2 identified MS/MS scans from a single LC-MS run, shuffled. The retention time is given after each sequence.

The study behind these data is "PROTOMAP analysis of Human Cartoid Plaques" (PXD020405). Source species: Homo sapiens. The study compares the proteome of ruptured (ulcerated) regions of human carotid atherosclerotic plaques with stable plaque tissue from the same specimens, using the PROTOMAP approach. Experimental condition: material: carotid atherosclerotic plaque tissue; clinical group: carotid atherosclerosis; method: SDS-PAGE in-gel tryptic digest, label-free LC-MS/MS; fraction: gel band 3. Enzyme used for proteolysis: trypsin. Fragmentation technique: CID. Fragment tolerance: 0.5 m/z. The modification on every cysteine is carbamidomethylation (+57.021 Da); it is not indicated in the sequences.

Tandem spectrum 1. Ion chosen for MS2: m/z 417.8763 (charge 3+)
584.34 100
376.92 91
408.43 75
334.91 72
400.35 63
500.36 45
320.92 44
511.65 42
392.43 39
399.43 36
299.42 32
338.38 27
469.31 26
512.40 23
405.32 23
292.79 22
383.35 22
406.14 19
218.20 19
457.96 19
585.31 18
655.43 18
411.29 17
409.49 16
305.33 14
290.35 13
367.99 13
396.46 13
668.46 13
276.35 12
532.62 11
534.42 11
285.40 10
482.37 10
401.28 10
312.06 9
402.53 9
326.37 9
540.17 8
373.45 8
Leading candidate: KQGVSPADMYR
Reliability: 99%
Lower-ranked matches: none
What each peak is: 290.35: b6-18^2 | 292.79: y4^2 | 299.42: b6^2 | 334.91: b7^2 | 338.38: y2 | 376.92: y6^2 | 392.43: b8^2 | 457.96: b9^2 | 469.31: y3 | 482.37: b5-18 | 500.36: b5 | 584.34: y4 | 585.31: y4 13C | 655.43: y5 | 668.46: b7
Elution time: 50.3 minutes

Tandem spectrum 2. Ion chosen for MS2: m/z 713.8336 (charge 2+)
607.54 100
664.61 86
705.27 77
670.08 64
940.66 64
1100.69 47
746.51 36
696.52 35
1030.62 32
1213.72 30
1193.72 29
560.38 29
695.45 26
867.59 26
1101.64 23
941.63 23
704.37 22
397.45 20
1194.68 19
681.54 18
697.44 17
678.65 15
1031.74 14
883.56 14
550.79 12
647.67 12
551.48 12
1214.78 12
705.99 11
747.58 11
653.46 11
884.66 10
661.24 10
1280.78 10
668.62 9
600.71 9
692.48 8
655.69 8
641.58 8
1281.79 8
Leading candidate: VNLCGHWYYSK
Reliability: 99%
Lower-ranked matches: none
What each peak is: 397.45: y3 | 560.38: y4 | 607.54: y9^2 | 653.46: a6 | 664.61: y10^2 | 681.54: b6 | 705.27: parent-18^2 | 746.51: y5 | 747.58: y5 13C | 867.59: b7 | 883.56: y6 | 940.66: y7 | 941.63: y7 13C | 1030.62: b8 | 1031.74: b8 13C | 1100.69: y8 | 1101.64: y8 13C | 1193.72: b9 | 1194.68: b9 13C | 1213.72: y9 | 1214.78: y9 13C | 1280.78: b10 | 1281.79: b10 13C
Elution time: 81.5 minutes